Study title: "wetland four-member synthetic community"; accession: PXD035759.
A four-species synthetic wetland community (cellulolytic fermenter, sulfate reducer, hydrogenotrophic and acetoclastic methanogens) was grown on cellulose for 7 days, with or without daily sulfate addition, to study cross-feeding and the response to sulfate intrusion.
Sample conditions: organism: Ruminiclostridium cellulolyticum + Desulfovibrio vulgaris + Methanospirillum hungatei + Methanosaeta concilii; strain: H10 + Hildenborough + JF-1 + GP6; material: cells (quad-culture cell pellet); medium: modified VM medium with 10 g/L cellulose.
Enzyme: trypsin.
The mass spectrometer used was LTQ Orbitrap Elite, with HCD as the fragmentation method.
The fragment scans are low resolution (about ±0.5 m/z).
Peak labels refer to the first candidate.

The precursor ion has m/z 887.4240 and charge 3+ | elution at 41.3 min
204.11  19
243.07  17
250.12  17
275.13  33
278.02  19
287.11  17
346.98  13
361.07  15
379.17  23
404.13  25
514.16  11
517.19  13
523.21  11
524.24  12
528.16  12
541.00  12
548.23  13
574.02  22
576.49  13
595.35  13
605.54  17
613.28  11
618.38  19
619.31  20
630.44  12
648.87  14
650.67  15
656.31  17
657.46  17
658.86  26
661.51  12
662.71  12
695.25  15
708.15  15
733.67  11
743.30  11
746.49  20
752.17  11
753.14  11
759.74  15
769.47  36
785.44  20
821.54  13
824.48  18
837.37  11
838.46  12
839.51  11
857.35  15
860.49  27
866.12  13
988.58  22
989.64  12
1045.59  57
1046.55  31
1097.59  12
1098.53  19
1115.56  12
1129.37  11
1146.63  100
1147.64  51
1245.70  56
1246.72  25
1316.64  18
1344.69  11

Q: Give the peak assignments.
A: [(204.11, "y2"), (275.13, "y3"), (404.13, "y4"), (517.19, "y5"), (618.38, "y6"), (746.49, "y7"), (860.49, "y8"), (988.58, "y10"), (1045.59, "y11"), (1146.63, "y12"), (574.02, "y12(2+)"), (1245.70, "y13"), (1344.69, "y14"), (278.02, "b2"), (379.17, "b3"), (656.31, "b5"), (769.47, "b6"), (1098.53, "b9"), (1316.64, "b10"), (1129.37, "b20(2+)"), (524.24, "b4-18"), (838.46, "b7-18"), (250.12, "a2"), (989.64, "y10 isotope"), (1046.55, "y11 isotope"), (1147.64, "y12 isotope"), (1246.72, "y13 isotope")]

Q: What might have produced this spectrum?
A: NYTYNLSNQW(+31.99)VVTGGANQTIEAGK - 0.90

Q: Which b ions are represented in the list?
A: b2, b3, b5, b6, b9, b10 and b20.

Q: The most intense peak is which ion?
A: mz=1146.63; ion=y12; description=the last 12 residues (TGGANQTIEAGK), charge 1+

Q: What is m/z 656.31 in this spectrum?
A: The peak at m/z 656.31 comes from b5, that is, the first 5 residues (NYTYN), charge 1+.